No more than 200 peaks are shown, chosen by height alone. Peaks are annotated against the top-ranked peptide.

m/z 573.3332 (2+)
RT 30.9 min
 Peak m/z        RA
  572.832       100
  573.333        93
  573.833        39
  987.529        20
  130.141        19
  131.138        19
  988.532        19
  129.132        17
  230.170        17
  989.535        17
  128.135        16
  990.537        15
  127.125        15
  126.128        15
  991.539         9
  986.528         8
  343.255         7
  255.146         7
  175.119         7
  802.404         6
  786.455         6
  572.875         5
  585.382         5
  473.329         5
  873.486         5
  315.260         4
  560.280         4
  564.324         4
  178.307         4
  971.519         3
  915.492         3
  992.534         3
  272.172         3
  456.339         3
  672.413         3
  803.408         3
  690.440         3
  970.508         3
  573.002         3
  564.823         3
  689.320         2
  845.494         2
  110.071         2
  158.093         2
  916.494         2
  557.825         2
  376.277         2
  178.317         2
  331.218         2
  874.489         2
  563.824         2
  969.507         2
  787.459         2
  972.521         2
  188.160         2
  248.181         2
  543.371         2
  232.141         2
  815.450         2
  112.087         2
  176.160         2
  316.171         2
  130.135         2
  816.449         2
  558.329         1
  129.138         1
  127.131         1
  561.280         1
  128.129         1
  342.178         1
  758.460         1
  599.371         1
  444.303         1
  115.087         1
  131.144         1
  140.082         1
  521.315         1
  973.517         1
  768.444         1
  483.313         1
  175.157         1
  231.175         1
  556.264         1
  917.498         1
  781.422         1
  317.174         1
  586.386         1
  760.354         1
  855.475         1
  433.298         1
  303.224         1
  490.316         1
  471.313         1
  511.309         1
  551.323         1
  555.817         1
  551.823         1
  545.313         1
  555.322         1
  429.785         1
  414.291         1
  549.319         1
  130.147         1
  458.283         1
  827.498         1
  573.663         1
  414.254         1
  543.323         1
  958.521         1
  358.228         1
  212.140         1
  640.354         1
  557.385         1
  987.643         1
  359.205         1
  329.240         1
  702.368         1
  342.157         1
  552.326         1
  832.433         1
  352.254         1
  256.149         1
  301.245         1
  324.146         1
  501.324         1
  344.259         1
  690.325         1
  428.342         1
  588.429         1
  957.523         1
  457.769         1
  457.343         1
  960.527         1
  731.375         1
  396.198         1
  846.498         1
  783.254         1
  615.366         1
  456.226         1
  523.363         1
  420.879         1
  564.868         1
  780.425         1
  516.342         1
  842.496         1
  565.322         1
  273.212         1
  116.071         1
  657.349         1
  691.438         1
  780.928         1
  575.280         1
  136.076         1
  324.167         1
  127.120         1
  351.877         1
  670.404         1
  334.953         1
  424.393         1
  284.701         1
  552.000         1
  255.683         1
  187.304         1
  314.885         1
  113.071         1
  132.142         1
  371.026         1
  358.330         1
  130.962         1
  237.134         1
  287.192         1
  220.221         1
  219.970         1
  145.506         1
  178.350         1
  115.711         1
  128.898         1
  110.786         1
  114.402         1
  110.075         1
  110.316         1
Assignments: R-NH3 immonium (112.087); reporter ion (126.128); reporter ion (127.120); reporter ion (127.125); reporter ion (127.131); reporter ion (128.129); reporter ion (128.135); reporter ion (129.132); reporter ion (129.138); reporter ion (130.135); reporter ion (130.141); reporter ion (130.147); reporter ion (131.138); reporter ion (131.144); reporter ion 13C (132.142); y1-NH3 (158.093); y1 (175.119); cleaved tag (230.170); cleaved tag 13C (231.175); y2-NH3 (255.146); y2-NH3 13C (256.149); y2 (272.172); a1 (315.260); y3-NH3 (342.178); b1 (343.255); b1 13C (344.259); y3 (359.205); a2 (428.342); b2 (456.339); b2 13C (457.343); a3 (557.385); y5 (560.280); y5 13C (561.280); precursor-H2O++ (563.824); precursor-H2O++ 13C (564.324); precursor-H2O++ 13C2 (564.823); precursor-H2O++ 13C3 (565.322); precursor++ (572.832); precursor++ 13C (573.333); precursor++ 13C2 (573.833); b3 (585.382); b3 13C (586.386); b4 (672.413); y6 (689.320); y6 13C (690.325); a5 (758.460); b5-H2O (768.444); b5 (786.455); b5 13C (787.459); y7 (802.404); y7 13C (803.408); a6 (845.494); a6 13C (846.498); b6-H2O (855.475); b6 (873.486); b6 13C (874.489)
Proposed peptides: {"[TMT6plex]-LLESNSPR picked at isotope +1": "highly likely, 90%"}
Theoretical neutral mass: 1143.6451 Da; Share of listed intensity explained: 68%; Stretches of unproven order: none

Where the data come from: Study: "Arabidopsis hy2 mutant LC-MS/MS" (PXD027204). The biological material was derived from Arabidopsis thaliana. The sample: strain: Col-4; material: seedlings; genotype: wild type; medium: half-strength Murashige and Skoog, 1% sucrose, agar; fraction: 5. The peptides come from proteins digested with trypsin. Instrument: Orbitrap Fusion Lumos (fragmentation by HCD).